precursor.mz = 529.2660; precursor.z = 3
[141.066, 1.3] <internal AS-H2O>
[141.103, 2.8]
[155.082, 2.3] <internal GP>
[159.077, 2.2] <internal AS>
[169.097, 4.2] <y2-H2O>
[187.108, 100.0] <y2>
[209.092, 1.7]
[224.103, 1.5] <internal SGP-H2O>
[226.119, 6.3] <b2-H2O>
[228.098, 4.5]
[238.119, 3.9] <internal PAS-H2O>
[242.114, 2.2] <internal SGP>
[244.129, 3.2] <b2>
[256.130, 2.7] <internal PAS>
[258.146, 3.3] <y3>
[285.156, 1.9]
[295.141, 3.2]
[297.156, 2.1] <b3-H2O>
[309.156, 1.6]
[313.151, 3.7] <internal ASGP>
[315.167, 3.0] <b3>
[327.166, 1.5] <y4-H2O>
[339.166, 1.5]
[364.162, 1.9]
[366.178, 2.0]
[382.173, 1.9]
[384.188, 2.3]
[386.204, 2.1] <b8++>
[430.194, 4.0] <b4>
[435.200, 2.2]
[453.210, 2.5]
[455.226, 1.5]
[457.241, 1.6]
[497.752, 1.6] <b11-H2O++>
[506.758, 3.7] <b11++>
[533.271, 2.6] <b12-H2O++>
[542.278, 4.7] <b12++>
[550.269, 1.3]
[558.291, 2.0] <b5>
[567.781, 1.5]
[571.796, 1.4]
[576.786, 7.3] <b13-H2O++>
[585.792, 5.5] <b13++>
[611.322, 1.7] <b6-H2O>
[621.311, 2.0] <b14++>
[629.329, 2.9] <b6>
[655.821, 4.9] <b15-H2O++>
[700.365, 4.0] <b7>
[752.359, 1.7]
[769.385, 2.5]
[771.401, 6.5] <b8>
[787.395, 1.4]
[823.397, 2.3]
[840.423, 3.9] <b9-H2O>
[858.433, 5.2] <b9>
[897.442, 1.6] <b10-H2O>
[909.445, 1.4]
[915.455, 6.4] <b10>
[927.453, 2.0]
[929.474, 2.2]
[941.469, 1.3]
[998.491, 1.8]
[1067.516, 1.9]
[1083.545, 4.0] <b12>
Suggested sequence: DKADKAAASGPASASAPA 99%
Formula: C65H108N20O26
Error: +1.1 ppm
Explained intensity: 80%
Bonds covered: 15 of 17
From protein: Integral membrane protein 2C (Itm2c, Q91VK4)
Protein positions: 16-33
Taxon: Mus musculus

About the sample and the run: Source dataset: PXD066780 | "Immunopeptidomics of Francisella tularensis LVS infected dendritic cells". Measurement was carried out with no protease digestion. The instrument was Q Exactive.